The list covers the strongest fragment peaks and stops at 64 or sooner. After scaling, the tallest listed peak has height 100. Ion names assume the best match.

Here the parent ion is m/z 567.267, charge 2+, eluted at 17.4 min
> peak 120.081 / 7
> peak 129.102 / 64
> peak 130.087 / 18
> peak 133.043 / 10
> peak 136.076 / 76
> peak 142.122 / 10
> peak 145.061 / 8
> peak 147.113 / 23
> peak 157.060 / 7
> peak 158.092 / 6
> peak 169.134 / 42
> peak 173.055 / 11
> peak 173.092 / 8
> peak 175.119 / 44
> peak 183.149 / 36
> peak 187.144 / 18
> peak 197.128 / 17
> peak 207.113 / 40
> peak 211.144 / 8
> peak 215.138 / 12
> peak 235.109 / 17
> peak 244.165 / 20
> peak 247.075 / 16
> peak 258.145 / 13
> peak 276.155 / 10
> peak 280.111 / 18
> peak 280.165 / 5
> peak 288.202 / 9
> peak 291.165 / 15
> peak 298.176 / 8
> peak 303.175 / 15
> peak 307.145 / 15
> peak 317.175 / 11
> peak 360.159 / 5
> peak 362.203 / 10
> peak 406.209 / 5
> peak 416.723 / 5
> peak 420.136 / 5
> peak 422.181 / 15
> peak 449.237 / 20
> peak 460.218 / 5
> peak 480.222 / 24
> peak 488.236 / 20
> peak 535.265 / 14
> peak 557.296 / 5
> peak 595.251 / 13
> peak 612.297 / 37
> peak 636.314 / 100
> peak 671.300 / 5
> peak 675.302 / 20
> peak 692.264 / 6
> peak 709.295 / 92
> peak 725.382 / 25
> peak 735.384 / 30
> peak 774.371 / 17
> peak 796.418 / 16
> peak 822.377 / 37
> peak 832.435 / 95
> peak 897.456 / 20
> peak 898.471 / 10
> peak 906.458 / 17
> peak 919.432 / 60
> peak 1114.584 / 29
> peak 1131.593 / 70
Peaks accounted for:
y1	175.119
y3	422.181
y4	535.265
y5	636.314
y6	735.384
y7	832.435
y7++	416.723
b2	173.055
y1-NH3	158.092
a2	145.061
internal PVT-H2O	280.165
internal PVT	298.176
C(cam) immonium	133.043
Peptide: DGEPVTLSC[Carbamidomethyl]R
Assignment confidence: very high, 99%
Alternative assignments: none
Monoisotopic mass: 1132.5183 Da; Cleavages seen: 7 of 9; Protein match: non-specific serine/threonine protein kinase (LOC409821, A0A7M7KXL5); Location: 9381-9390; Taxon: Apis mellifera
Likely co-fragmented peptide: LTPINDSSMR [z=2] - b2 215.138, y4 480.222, y5 595.251, y6 709.295, y7 822.377, y8 919.432

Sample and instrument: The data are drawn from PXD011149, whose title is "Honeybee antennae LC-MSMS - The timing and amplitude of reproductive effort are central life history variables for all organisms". Material from Apis mellifera was analysed. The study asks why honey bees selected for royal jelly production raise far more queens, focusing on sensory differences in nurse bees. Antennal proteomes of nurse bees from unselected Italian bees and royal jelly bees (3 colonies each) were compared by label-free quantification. Digestion enzyme: trypsin. MS/MS acquired on Q Exactive.